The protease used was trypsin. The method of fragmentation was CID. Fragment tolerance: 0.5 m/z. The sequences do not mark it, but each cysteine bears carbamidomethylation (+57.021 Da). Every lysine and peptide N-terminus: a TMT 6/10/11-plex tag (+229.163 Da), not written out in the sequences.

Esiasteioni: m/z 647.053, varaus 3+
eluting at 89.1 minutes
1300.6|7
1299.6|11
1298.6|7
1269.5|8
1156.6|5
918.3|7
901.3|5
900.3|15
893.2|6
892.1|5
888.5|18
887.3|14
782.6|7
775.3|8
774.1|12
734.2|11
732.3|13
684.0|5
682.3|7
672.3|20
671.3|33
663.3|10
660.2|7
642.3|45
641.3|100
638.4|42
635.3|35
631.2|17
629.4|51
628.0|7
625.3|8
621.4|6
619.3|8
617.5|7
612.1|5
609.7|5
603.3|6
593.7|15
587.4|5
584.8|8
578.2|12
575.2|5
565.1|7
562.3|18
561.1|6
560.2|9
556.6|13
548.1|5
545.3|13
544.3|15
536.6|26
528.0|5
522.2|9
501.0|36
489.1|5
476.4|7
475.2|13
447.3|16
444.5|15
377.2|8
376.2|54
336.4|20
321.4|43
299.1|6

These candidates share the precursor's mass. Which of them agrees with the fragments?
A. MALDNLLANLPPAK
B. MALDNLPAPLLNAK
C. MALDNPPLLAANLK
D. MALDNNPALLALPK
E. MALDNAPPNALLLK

Candidate A.

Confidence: confident
Peak annotations: 321.4 = y4++, 376.2 = y1+, 377.2 = y1+ isotope, 447.3 = y2+, 501.0 = b7++, 536.6 = b8++, 544.3 = y3+, 593.7 = b9++, 641.3 = y4+, 642.3 = y4+ isotope, 660.2 = b4+, 887.3 = b6+, 1298.6 = b10+